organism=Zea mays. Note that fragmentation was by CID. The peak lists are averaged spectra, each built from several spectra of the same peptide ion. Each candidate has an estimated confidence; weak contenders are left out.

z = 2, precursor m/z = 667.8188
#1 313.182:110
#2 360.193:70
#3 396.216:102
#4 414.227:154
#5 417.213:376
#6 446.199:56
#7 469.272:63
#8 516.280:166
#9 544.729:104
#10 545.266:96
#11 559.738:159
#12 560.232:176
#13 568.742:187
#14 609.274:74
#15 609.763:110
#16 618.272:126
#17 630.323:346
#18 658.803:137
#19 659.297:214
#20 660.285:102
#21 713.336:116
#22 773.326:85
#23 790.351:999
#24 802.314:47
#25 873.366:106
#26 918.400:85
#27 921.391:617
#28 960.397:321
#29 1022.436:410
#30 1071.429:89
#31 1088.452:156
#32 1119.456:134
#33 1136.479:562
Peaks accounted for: 360.19 -> y3, 417.21 -> y4, 516.28 -> y5, 630.32 -> y6, 790.35 -> y7, 921.39 -> y8, 1022.44 -> y9, 1136.48 -> y10, 568.74 -> y10^2+, 618.27 -> y11^2+, 313.18 -> b3, 414.23 -> b4, 545.27 -> b5, 918.40 -> b8, 773.33 -> y7-NH3, 1119.46 -> y10-NH3, 559.74 -> y10-H2O^2+, 560.23 -> y10-NH3^2+, 609.27 -> y11-H2O^2+, 609.76 -> y11-NH3^2+, 396.22 -> b4-H2O, 802.31 -> b7-NH3, 658.80 -> p-H2O^2+, 659.30 -> p-NH3^2+, 446.20 -> int(VNTM)
Candidate sequences:
#1 VVNTMC[Carbamidomethyl]NVGANR: confident, 99%
Molecular formula: C52H91N19O18S2
Monoisotopic mass: 1333.6231 Da
Matched intensity: 84%